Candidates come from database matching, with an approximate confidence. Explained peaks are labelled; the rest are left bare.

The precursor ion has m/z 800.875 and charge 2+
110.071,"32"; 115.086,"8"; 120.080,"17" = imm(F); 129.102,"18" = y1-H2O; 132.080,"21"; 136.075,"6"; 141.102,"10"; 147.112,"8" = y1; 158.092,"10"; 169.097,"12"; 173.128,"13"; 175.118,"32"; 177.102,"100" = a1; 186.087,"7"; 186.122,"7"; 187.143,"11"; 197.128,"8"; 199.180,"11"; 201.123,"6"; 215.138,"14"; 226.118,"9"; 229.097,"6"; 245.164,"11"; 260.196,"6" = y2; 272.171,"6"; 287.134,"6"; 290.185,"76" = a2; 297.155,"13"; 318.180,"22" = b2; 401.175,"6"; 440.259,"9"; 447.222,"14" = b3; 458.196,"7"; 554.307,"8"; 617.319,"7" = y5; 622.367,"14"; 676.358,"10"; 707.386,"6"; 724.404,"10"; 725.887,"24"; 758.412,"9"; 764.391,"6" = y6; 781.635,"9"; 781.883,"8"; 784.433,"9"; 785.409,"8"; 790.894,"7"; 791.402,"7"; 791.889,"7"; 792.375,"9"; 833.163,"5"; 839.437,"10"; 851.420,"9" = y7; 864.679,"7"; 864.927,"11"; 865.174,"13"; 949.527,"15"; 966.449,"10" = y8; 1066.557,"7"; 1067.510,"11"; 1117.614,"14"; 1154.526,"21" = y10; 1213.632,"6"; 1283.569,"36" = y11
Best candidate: (cam)-FLESTDSFNNELK
Chance of being right: 65%

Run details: Biological source: Homo sapiens. The sample: strain: Expi293F; material: purified recombinant PBAF complex bound to acetylated nucleosome; treatment: DSS cross-linking with ADP-BeF3. Protein digestion was performed with trypsin. Spectra were acquired by HCD fragmentation; the instrument was Q Exactive.